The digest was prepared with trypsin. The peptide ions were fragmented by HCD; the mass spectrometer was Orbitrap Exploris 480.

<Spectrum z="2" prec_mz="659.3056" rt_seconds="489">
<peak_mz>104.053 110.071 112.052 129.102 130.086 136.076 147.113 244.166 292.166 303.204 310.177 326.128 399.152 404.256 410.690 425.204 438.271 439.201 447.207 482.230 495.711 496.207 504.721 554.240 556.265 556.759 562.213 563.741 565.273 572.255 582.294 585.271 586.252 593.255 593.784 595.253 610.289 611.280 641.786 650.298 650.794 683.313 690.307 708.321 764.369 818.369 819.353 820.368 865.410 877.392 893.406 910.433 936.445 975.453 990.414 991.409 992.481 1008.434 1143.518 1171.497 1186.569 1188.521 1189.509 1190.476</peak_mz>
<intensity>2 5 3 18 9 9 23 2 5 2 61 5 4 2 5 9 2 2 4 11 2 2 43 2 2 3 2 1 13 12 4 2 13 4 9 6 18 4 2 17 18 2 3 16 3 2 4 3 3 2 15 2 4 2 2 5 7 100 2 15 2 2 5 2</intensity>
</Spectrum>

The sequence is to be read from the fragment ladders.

The precursor has m/z 659.3056 and charge 2+, which gives a neutral mass of 1316.597 Da.

Stepping through the y ions from the C-terminus, beginning from water plus a proton (19.018):
y1 147.113: +128.095 = K
y2 310.177: +163.064 = Y
y3 425.204: +115.027 = D
y 708.321: +283.117 = maybe P + W; order not shown
y 992.481: +284.160 = maybe Q + R; order not shown
y 1186.569: +194.088 = maybe G + H, or P + P; order not shown
From the end of the y ladder to the whole peptide (MH+): 131.03 = M

In the b series, reading runs from the N-terminus and begins at a proton (1.007):
b 326.128: +325.121 = residues left unassigned
b 482.230: +156.102 = R
b 610.289: +128.059 = Q
b 764.369: +154.080 = maybe G + P; order not shown
b 893.406: +129.037 = E
b 1008.434: +115.028 = D
b 1171.497: +163.063 = Y
From: last b ion; to: whole peptide (MH+ - H2O); difference: 128.10 = K

Together the steps give M[194.088 Da]RQ[154.080 Da]EDYK, with each open stretch written as its mass.

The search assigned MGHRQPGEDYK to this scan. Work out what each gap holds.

- GH: calculated 194.080, observed 194.088
- PG: calculated 154.074, observed 154.080
Whole peptide: calculated 1316.593 Da, measured 1316.597.

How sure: 99%
Assigned peaks:
- 1008.434: b(9)
- 310.177: y(2)
- 504.721: b(9)^2+
- 147.113: y(1)
- 129.102: y(1)-H2O
- 610.289: b(5)
- 650.794: p-NH3^2+
- 650.298: p-H2O^2+
- 708.321: y(6)
- 1171.497: b(10)
- 893.406: b(8)
- 586.252: b(10)^2+
- 565.273: y(9)^2+
- 482.230: b(4)
- 136.076: imm. Y
- 130.086: y(1)-NH3
- 425.204: y(3)
- 593.784: y(10)^2+
- 992.481: y(8)
- 292.166: y(2)-H2O
- 991.409: b(9)-NH3
- 110.071: imm. H
- 326.128: b(3)
- 819.353: y(7)-NH3
- 582.294: a(5)
- 399.152: PGED internal
- 447.207: b(8)^2+
- 865.410: a(8)
- 556.759: y(9)-NH3^2+
- 764.369: b(7)
- 104.053: imm. M
- 496.207: b(9)-NH3^2+
- 495.711: b(9)-H2O^2+
- 556.265: y(9)-H2O^2+
- 818.369: y(7)-H2O
- 975.453: y(8)-NH3
- 1186.569: y(10)
- 585.271: y(10)-NH3^2+
- 562.213: PGEDY internal
- 990.414: b(9)-H2O